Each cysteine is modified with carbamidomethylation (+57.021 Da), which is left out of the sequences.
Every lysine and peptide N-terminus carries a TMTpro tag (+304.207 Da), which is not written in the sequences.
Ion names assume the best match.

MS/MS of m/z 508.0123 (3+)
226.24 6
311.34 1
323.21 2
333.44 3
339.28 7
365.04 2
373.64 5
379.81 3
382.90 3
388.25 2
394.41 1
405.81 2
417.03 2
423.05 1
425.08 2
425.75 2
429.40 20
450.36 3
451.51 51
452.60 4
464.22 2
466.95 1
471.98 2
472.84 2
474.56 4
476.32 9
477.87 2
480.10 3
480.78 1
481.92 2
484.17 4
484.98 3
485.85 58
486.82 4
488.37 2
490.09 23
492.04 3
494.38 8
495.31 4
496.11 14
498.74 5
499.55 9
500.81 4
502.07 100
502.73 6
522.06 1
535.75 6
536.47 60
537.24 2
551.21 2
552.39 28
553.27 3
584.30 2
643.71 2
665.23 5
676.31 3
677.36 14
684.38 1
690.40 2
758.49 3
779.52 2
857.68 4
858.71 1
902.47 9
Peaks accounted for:
451.51: y1 +K
552.39: y2 +T
382.90: y4(2+) +VL
496.11: y6(2+) +LI
758.49: b4
379.81: b4(2+)
857.68: b5 +V
429.40: b5(2+)
485.85: b6(2+) +L
536.47: b7(2+) +T
502.07: p-H2O(3+)
452.60: y1 M+1
553.27: y2 M+1
858.71: b5 M+1
Proposed peptides:
- NILIVLTK, 95%
Modified residues: only the fixed ones | Elemental formula: C59[13C]14H130N12[15N]4O17 | Precursor error: -0.0 ppm | Intensity explained: 64% | Backbone bonds with an ion: 5 of 7 | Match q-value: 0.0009 | Protein match: THO complex subunit 2 (THOC2, Q8NI27) | Protein positions: 1122-1129 | Taxon: Homo sapiens | Neutral mass: 1521.015 Da | Stretches of unproven order: N1-I2

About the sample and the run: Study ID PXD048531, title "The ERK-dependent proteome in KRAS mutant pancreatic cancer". The sample was obtained from Homo sapiens. Conditions of this sample: material: cultured cells; health: pancreatic ductal adenocarcinoma (KRAS mutant); extract: total peptides (global proteome); multiplexed conditions: SCH772984 1 uM vs vehicle (DMSO), 1 h and 24 h; fraction: 15. Digestion protease: trypsin. Run on Orbitrap Fusion Lumos, fragmented with CID. MS2 resolution: low (0.5 m/z tolerance).